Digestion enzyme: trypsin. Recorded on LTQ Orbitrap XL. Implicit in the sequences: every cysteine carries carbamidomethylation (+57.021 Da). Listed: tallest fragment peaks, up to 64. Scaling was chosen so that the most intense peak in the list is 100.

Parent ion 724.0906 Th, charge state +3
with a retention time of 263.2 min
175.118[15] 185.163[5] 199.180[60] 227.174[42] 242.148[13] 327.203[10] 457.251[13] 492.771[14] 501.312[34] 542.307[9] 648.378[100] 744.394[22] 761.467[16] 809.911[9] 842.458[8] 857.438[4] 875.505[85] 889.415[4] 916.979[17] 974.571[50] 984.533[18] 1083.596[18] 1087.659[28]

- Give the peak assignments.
  y1 (175.118); y5 (501.312); y6 (648.378); y7 (761.467); y8 (875.505); y9 (974.571); y10 (1087.659); b2 (227.174); b8 (842.458); b10 (984.533); b11 (1083.596); a2 (199.180); int(VAA) (242.148); int(LVN) (327.203)

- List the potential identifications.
  IILSDSNVAAVLVNIFGGIVR
Match confidence: secure, 99%

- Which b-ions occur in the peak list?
  b2, b8, b10 and b11.